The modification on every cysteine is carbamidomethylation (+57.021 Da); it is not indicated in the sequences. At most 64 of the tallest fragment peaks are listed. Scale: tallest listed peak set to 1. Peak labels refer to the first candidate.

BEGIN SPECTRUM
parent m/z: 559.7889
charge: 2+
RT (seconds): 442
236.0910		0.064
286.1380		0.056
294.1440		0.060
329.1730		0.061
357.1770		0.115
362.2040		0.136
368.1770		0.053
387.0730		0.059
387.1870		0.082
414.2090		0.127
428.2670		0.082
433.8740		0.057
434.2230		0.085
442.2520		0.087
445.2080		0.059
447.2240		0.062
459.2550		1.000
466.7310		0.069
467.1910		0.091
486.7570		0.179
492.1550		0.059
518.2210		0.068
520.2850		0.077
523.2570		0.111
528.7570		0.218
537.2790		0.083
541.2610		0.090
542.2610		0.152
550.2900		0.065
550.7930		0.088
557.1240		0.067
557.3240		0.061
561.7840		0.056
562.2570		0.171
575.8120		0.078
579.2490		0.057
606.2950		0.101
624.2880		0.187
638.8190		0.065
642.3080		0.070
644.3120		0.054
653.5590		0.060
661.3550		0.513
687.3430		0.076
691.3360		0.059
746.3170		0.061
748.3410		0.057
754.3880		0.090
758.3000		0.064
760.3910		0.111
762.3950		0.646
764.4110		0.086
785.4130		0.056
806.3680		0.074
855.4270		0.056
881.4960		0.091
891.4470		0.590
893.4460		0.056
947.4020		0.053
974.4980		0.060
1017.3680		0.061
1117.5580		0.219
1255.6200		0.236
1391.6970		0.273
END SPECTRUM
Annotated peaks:
mz,ion
286.1380,internal GVE
357.1770,b4
362.2040,y3
387.1870,internal GVET
459.2550,y4
486.7570,b10++
541.2610,b6-H2O
550.7930,p-H2O++
642.3080,b7-H2O
661.3550,y6
762.3950,y7
891.4470,y8
ID: AGVETTTPSKQ
Estimated confidence: 99%
Chemical formula: C46H79N13O19 | Matched intensity: 43% | Bond coverage: 6 of 10 | Precursor neutral mass: 1117.563 Da | Peptide ends: one end was not made by the enzyme

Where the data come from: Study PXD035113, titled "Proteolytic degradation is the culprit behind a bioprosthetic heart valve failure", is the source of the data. The biological source of the sample is Homo sapiens. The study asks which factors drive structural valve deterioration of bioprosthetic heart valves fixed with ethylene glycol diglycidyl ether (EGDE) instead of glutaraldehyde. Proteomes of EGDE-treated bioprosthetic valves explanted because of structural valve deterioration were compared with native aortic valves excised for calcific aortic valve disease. The proteins were cleaved with trypsin. Which instrument? maXis.